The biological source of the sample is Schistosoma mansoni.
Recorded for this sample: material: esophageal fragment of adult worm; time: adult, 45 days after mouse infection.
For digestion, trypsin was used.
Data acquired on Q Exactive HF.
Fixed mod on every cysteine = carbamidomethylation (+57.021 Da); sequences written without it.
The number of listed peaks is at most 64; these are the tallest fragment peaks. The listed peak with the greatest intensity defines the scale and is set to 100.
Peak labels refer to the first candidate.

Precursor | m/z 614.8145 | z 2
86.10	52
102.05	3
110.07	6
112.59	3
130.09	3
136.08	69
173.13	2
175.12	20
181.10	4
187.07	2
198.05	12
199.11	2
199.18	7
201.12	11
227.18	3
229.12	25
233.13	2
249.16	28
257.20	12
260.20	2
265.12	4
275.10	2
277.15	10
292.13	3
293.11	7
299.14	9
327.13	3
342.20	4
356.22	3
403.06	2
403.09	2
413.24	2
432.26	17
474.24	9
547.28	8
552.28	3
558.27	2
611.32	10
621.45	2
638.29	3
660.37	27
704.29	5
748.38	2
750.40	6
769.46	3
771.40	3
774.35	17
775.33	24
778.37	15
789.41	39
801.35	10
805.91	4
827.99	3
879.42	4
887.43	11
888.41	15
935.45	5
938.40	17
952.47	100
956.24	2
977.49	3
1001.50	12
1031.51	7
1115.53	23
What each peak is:
- y1, 175.12
- y3, 432.26
- y4, 547.28
- y5, 660.37
- y6, 789.41
- y7, 952.47
- y8, 1115.53
- y8 2+, 558.27
- b2, 277.15
- y6-H2O, 771.40
- y7-NH3, 935.45
- a2, 249.16
- int LD-CO, 201.12
- int LD, 229.12
- int YE-CO, 265.12
- int YE-H2O, 275.10
- int YE, 293.11
- int YY-CO, 299.14
- int YY, 327.13
- immonium L/I, 86.10
- immonium E, 102.05
- immonium Y, 136.08
Interpretation: IYYELDKER [99%]
Modified residues: none
Formula: C56H85N13O18
Calculated monoisotopic mass: 1227.6136 Da
Mass error: +0.7 ppm
Matched intensity: 64%
Bonds covered: 7 of 8
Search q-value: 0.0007
Organism: Schistosoma mansoni
Precursor neutral mass: 1227.614 Da
Residues whose order the peaks leave open: K7-E8